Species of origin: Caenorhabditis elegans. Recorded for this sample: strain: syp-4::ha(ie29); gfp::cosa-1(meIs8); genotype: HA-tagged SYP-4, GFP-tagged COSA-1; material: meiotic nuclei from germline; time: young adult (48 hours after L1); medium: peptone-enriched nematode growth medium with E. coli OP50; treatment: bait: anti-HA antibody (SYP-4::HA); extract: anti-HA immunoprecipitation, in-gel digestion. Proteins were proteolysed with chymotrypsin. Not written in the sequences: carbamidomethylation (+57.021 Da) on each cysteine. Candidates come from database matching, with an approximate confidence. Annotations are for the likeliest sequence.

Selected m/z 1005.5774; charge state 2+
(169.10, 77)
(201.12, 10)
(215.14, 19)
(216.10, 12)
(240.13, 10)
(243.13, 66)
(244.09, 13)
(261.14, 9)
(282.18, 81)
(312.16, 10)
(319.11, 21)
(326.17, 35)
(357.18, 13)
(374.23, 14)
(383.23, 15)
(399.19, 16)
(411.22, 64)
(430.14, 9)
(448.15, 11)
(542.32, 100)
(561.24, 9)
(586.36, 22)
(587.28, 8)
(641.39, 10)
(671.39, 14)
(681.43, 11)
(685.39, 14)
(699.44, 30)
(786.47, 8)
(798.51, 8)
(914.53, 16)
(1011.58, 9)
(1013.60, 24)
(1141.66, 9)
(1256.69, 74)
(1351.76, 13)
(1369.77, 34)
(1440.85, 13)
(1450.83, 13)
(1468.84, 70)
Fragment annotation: {"internal-PA": 169.10, "b2": 201.12, "internal-SQ": 216.10, "y2-18": 243.13, "internal-QD": 244.09, "y2": 261.14, "internal-PAL": 282.18, "b3-18": 312.16, "internal-QDI": 357.18, "y3": 374.23, "internal-PALE": 411.22, "y5": 542.32, "b5": 586.36, "y6": 641.39, "b6-18": 681.43, "b12(2+)": 685.39, "b6": 699.44, "b7": 786.47, "b8": 914.53, "b9": 1013.60, "b10": 1141.66, "b11": 1256.69, "b12-18": 1351.76, "b12": 1369.77, "a13": 1440.85, "b13-18": 1450.83, "b13": 1468.84}
Putative peptide: LSEKKISQVQDIVPALEL (almost certain)
Modified residues: none
Formula: C90H156N22O29
Backbone bonds with an ion: 12 of 17
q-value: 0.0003
Neutral mass: 2009.140 Da
Residues the ladder does not order: L1-S2, E3-K5, P14-A15, E17-L18